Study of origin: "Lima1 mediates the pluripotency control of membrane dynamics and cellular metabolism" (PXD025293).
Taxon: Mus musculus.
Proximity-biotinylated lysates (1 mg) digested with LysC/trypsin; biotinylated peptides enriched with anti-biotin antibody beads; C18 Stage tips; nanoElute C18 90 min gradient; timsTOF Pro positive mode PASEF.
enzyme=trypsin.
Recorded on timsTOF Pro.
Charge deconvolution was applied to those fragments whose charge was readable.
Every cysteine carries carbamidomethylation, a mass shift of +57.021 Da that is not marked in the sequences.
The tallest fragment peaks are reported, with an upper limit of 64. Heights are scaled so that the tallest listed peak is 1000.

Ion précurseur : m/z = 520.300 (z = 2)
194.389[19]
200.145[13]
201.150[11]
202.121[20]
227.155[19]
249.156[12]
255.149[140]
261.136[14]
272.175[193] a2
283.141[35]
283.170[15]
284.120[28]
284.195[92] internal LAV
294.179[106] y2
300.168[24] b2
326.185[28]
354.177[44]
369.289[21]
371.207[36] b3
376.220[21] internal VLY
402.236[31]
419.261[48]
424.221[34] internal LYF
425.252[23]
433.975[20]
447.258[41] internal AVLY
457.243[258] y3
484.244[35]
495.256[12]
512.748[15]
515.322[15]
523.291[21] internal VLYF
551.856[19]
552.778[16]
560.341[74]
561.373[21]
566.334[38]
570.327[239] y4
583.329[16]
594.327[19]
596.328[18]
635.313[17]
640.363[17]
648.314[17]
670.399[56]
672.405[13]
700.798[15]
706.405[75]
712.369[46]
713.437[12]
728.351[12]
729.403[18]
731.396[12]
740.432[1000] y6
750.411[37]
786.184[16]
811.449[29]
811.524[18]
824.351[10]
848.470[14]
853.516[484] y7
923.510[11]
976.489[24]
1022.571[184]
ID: WLAVLYFK
Match confidence: high
Mods: none | Calculated mass: 1038.5902 Da | Cleavages seen: 6 of 7 | Species: Mus musculus